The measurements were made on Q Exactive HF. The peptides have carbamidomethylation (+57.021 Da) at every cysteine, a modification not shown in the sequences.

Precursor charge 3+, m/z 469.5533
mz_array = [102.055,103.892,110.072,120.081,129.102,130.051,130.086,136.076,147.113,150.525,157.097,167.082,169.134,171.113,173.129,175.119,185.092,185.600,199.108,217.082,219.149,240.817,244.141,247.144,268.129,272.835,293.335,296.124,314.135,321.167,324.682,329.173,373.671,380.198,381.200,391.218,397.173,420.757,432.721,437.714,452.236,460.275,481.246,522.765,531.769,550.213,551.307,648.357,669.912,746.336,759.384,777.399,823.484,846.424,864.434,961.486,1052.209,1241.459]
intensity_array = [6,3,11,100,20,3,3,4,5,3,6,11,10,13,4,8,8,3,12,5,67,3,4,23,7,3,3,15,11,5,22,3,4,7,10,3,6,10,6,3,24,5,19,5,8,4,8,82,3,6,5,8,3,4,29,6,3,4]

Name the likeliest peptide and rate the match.
FVTPSEPVAHS(+79.97)R, almost certain

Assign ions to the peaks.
[(102.055, "imm(E)"), (110.072, "imm(H)"), (120.081, "imm(F)"), (157.097, "int(PS-CO)"), (167.082, "int(PS-H2O)"), (171.113, "int(VA)"), (175.119, "y1"), (185.092, "int(PS)"), (199.108, "int(TP)"), (217.082, "int(SE)"), (219.149, "a2"), (244.141, "y2-H3PO4"), (247.144, "b2"), (296.124, "int(PSE-H2O)"), (314.135, "int(PSE)"), (324.682, "y6-H3PO4 2+"), (373.671, "y6 2+"), (381.200, "y3-H3PO4"), (432.721, "y8-H3PO4 2+"), (452.236, "y4-H3PO4"), (481.246, "y9-H3PO4 2+"), (531.769, "y10-H3PO4 2+"), (550.213, "y4"), (551.307, "y5-H3PO4"), (648.357, "y6-H3PO4"), (746.336, "y6"), (777.399, "y7-H3PO4"), (864.434, "y8-H3PO4"), (961.486, "y9-H3PO4")]

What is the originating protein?
Insulin receptor substrate 4 (IRS4, O14654), residues 399 to 410.

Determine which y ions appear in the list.
y1, y4 and y6.

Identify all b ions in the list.
b2.